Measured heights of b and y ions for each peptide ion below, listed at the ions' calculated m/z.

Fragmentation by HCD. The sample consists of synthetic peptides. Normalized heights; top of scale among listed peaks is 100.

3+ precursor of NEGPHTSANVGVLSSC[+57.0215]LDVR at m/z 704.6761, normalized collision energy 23
[175.1190:3] y1+;
[274.1874:13] y2+;
[331.6682:2] y5++;
[375.1842:2] y6++;
[389.2143:10] y3+;
[418.7002:7] y7++;
[454.6965:3] b9++;
[475.2422:24] y8++;
[502.2984:8] y4+;
[504.2307:10] b10++;
[532.7414:60] b11++;
[553.2872:4] y10++;
[582.2756:77] b12++;
[602.8214:2] y11++;
[638.8177:32] b13++;
[662.3290:27] y5+;
[682.3337:20] b14++;
[749.3610:51] y6+;
[836.3931:100] y7+;
[908.3857:14] b9+;
[919.9205:6] b18++;
[934.9678:3] y18++;
[949.4772:56] y8+;
[999.4891:2] y19++;
[1007.4541:12] b10+;
[1048.5455:8] y9+;
[1064.4756:26] b11+;
[1105.5670:11] y10+;
[1163.5439:27] b12+;
[1276.6281:3] b13+

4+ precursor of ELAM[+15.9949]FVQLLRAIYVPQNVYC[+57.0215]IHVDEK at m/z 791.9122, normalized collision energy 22
[147.1128:5] y1+;
[276.1554:12] y2+;
[314.1711:10] b3+;
[461.2065:6] b4+;
[501.2416:16] y12+++;
[532.2475:8] y8++;
[534.2645:6] y13+++;
[608.2748:4] b5+;
[609.3392:10] b10++;
[627.3097:4] y5+;
[644.8577:15] b11++;
[701.3998:26] b12++;
[702.0263:27] y17+++;
[739.7210:22] y18+++;
[740.3937:13] y6+;
[751.3588:100] y12++;
[777.4157:52] y19+++;
[782.9315:31] b13++;
[800.8931:35] y13++;
[820.1019:52] y20+++;
[832.4656:22] b14++;
[853.1247:41] y21+++;
[882.4247:79] y14++;
[902.1475:62] y22+++;
[951.1593:23] y23+++;
[974.4853:16] y16++;
[974.8383:42] y24+++;
[1063.4877:16] y8+

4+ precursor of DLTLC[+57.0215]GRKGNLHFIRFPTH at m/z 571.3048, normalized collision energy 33
[129.0659:1] y2++;
[156.0768:100] y1+;
[229.1183:17] b2+;
[257.1244:11] y2+;
[330.1660:6] b3+;
[354.1772:2] y3+;
[459.2532:2] y7++;
[501.2635:2] b9++;
[527.7827:6] y8++;
[560.6462:5] y14+++;
[584.3247:2] y9++;
[613.9897:22] y15+++;
[651.6844:25] y16+++;
[657.3467:3] y5+;
[683.3564:1] b12++;
[685.3670:68] y17+++;
[709.7142:1] b18+++;
[723.0617:1] y18+++;
[770.4308:5] y6+;
[917.4992:7] y7+;
[920.4810:4] y15++;
[1054.5581:2] y8+

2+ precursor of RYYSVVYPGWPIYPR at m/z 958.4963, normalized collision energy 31
[175.1190:11] y1+;
[272.1717:37] y2+;
[435.2350:11] y3+;
[570.2671:8] b4+;
[636.3140:10] b10++;
[645.3719:32] y5+;
[684.8404:10] b11++;
[768.4039:21] b6+;
[931.4672:70] b7+;
[985.5254:100] y8+;
[1085.5415:34] b9+;
[1148.5887:54] y9+;
[1247.6571:38] y10+;
[1271.6207:67] b10+;
[1433.7576:10] y12+;
[1481.7576:22] b12+;
[1596.8209:10] y13+;
[1644.8209:7] b13+;
[1759.8843:10] y14+

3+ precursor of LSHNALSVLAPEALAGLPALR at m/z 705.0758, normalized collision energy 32
[175.1190:9] y1+;
[201.1234:2] b2+;
[288.2030:2] y2+;
[338.1823:2] b3+;
[359.2401:1] y3+;
[411.7271:6] b8++;
[452.2252:3] b4+;
[456.2929:42] y4+;
[468.2691:5] b9++;
[503.7876:5] b10++;
[523.2623:10] b5+;
[552.3140:2] b11++;
[554.3297:19] y11++;
[569.3770:12] y5+;
[589.8482:1] y12++;
[616.8353:7] b12++;
[626.3984:100] y6+;
[636.3464:12] b6+;
[652.3539:8] b13++;
[697.4355:79] y7+;
[723.3784:11] b7+;
[810.5196:30] y8+;
[822.4468:28] b8+;
[881.5567:27] y9+;
[935.5309:22] b9+;
[1006.5680:43] b10+;
[1010.5993:11] y10+;
[1107.6521:40] y11+;
[1178.6892:4] y12+;
[1232.6633:2] b12+;
[1291.7732:1] y13+;
[1303.7004:5] b13+

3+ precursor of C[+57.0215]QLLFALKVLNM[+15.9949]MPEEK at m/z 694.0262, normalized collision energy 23
[147.1128:5] y1+;
[203.1026:4] y3++;
[276.1554:9] y2+;
[289.0965:61] b2+;
[402.1806:48] b3+;
[447.6884:1] y7++;
[487.7782:3] b8++;
[502.2508:13] y4+;
[504.2304:1] y8++;
[515.2646:21] b4+;
[537.3124:13] b9++;
[553.7646:1] y9++;
[593.8545:5] b10++;
[617.8121:7] y10++;
[633.2913:4] y5+;
[650.8759:3] b11++;
[662.3331:6] b5+;
[674.3542:13] y11++;
[709.8727:33] y12++;
[724.3936:3] b12++;
[733.3702:9] b6+;
[780.3267:6] y6+;
[783.4069:94] y13++;
[839.9490:81] y14++;
[846.4542:8] b7+;
[894.3696:17] y7+;
[896.4910:100] y15++;
[902.9615:1] b15++;
[960.5203:4] y16++;
[1007.4536:10] y8+;
[1073.6176:3] b9+;
[1106.5221:7] y9+;
[1186.7017:1] b10+;
[1234.6171:1] y10+

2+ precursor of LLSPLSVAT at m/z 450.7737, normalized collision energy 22
[120.0655:100] y1+;
[191.1026:62] y2+;
[227.1754:91] b2+;
[290.1711:5] y3+;
[314.2074:21] b3+;
[411.2602:5] b4+;
[524.3442:13] b5+;
[587.3399:9] y6+;
[611.3763:22] b6+;
[674.3719:26] y7+;
[710.4447:48] b7+;
[781.4818:20] b8+

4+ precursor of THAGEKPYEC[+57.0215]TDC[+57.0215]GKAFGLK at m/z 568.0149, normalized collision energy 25
[147.1128:9] y1+;
[239.1139:44] b2+;
[268.1656:1] y5++;
[310.1510:10] b3+;
[317.2183:1] y3+;
[360.7238:2] y7++;
[361.1850:2] b7++;
[440.7391:20] y8++;
[442.7167:4] b8++;
[464.2867:2] y4+;
[496.2150:4] b5+;
[535.3239:4] y5+;
[548.7764:4] y10++;
[549.2498:15] y14+++;
[591.9481:1] y15+++;
[602.5909:1] b16+++;
[624.3100:4] b6+;
[628.7917:3] y11++;
[653.9695:15] y17+++;
[670.6208:3] b18+++;
[677.6485:100] y18+++;
[693.3130:4] y12++;
[695.2906:12] b12++;
[708.3156:5] b19+++;
[774.8447:2] y13++;
[803.8167:1] b14++;
[823.3711:10] y14++

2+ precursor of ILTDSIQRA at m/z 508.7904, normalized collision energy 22
[227.1754:47] b2+;
[246.1561:3] y2+;
[287.6690:1] y5++;
[328.2231:7] b3+;
[374.2146:6] y3+;
[395.7063:9] y7++;
[443.2500:7] b4+;
[452.2484:6] y8++;
[464.2665:5] b8++;
[487.2987:4] y4+;
[530.2820:2] b5+;
[574.3307:10] y5+;
[643.3661:1] b6+;
[689.3577:15] y6+;
[771.4247:1] b7+;
[790.4053:100] y7+;
[903.4894:10] y8+